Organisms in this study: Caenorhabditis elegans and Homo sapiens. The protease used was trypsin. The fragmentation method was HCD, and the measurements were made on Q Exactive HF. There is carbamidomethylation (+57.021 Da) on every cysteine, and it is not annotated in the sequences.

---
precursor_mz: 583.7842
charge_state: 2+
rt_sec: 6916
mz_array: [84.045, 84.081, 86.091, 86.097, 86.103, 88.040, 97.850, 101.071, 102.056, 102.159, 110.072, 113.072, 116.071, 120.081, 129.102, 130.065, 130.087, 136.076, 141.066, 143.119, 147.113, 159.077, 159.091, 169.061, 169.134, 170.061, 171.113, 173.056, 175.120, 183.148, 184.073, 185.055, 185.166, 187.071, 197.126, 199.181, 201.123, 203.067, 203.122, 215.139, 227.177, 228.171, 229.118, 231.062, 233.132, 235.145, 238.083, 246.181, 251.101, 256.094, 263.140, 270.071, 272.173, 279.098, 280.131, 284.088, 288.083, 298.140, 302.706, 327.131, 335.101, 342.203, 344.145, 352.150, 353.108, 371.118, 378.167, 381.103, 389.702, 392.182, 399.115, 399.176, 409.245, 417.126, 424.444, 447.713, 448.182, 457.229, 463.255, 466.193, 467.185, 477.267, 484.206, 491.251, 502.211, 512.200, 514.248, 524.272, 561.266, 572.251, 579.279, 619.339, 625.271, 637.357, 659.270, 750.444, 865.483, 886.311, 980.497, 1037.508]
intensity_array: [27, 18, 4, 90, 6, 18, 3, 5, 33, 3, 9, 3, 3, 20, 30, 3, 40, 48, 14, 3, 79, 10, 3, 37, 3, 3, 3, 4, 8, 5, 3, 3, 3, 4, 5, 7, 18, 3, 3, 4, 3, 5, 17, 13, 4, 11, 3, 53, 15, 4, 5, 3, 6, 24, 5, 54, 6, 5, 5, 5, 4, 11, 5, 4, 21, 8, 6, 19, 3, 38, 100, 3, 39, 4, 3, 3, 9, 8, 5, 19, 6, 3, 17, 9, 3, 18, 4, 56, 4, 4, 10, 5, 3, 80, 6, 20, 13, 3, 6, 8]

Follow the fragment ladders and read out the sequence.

Precursor (2+) at m/z 583.7842: neutral mass 1165.554 Da.

y fragments, read from the C-terminus, starting with one water and one proton (19.018):
y1 147.113: +128.095 = K
y2 246.181: +99.068 = V
y3 409.245: +163.064 = Y
y4 524.272: +115.027 = D
y5 637.357: +113.085 = L/I
y6 750.444: +113.087 = L/I
y8 980.497: +230.053 = perhaps D + D
y9 1037.508: +57.011 = G
From the last y ion to the intact peptide (MH+): 129.05 = E

Starting from a proton (1.007), the b series reads from the N-terminus:
b? 187.071: +186.064 = maybe W, or A + D, or E + G; order not shown
b? 417.126: +230.055 = perhaps D + D

The steps fix EG(230.055 Da)LLDYVK, where a mass stands for residues that they leave open. Mass does not tell L from I, so L stands for either.

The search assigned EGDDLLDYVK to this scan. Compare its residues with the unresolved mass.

230.055: DD, 230.054 by calculation
Peptide mass: 1165.550 Da (calculated).

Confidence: 99%
Explained peaks:
399.12,b(4)-H2O
86.10,L/I immonium
637.36,y(5)
147.11,y(1)
524.27,y(4)
284.09,b(3)-H2O
246.18,y(2)
136.08,Y immonium
130.09,y(1)-NH3
409.25,y(3)
392.18,internal-LDY
169.06,b(2)-H2O
102.06,a(1)
129.10,y(1)-H2O
84.05,E-H2O immonium
279.10,internal-DY
750.44,y(6)
84.08,K-NH3 immonium
201.12,internal-DL-CO
512.20,b(5)-H2O
88.04,D immonium
229.12,internal-DL
251.10,internal-DY-CO
231.06,internal-DD
342.20,internal-DLL
235.15,internal-YV-CO
159.08,a(2)
491.25,internal-LDYV
457.23,internal-DDLL
1037.51,y(9)
199.18,internal-LL-CO
288.08,internal-GDD
378.17,internal-DYV
980.50,y(8)
263.14,internal-YV
228.17,y(2)-H2O
619.34,y(5)-H2O
344.15,internal-DDL
417.13,b(4)
187.07,b(2)
173.06,internal-GD
203.07,internal-DD-CO
227.18,internal-LL